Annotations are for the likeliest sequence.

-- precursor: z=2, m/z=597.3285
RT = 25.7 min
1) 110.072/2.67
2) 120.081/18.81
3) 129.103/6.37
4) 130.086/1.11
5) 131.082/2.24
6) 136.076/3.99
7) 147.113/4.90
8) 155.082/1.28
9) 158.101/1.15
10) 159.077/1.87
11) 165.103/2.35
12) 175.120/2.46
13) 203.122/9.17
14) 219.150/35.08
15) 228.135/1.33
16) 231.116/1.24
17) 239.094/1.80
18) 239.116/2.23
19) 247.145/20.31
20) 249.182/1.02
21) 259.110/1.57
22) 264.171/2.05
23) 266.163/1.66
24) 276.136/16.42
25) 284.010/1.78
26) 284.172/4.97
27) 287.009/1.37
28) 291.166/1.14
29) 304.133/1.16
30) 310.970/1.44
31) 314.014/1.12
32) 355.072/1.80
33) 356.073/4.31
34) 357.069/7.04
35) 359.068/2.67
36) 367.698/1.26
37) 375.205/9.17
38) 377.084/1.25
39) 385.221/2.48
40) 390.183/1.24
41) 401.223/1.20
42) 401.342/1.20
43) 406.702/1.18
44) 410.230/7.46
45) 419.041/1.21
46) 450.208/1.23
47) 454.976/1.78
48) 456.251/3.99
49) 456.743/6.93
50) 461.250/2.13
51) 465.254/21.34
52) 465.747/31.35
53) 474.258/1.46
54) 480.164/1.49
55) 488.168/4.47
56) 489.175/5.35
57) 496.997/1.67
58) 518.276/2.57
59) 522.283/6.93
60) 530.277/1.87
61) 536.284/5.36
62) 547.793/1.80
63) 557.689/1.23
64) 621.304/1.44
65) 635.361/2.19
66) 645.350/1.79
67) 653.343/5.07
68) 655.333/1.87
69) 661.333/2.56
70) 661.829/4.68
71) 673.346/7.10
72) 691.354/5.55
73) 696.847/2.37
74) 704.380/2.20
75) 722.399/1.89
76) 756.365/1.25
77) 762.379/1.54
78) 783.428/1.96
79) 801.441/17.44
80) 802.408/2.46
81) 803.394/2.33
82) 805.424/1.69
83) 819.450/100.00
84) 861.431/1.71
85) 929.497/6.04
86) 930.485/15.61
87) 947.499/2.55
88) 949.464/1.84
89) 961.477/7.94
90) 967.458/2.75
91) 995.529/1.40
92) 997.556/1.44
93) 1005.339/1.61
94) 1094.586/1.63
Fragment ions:
| m/z | ion |
|---|---|
| 147.113 | y1 +K |
| 284.172 | y2 +H |
| 385.221 | y3 +T |
| 522.283 | y4 +H |
| 635.361 | y5 +L |
| 722.399 | y6 +S |
| 819.450 | y7 +P |
| 410.230 | y7^2 |
| 947.499 | y8 +Q |
| 474.258 | y8^2 |
| 1094.586 | y9 +F |
| 547.793 | y9^2 |
| 247.145 | b2 +VF |
| 375.205 | b3 +Q |
| 129.103 | y1-H2O |
| 130.086 | y1-NH3 |
| 266.163 | y2-H2O |
| 704.380 | y6-H2O |
| 801.441 | y7-H2O |
| 401.223 | y7-H2O^2 |
| 929.497 | y8-H2O |
| 930.485 | y8-NH3 |
| 465.254 | y8-H2O^2 |
| 465.747 | y8-NH3^2 |
| 219.150 | a2 |
| 239.116 | internal HT |
| 276.136 | internal FQ |
| 536.284 | internal PSLHT |
| 673.346 | internal PSLHTH |
| 110.072 | immonium H |
| 120.081 | immonium F |
Peptide: VFQPSLHTHK
Conf.: 0.99
Calculated mass: 1192.6353 Da; Precursor error: +6.0 ppm; Cleavages seen: 9 of 9; Protein: Glycogenin-2 (GYG2, O15488); Protein's organism: Homo sapiens; Observed mass: 1192.642 Da

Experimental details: The sample was taken from Homo sapiens. The data were collected using HCD fragmentation.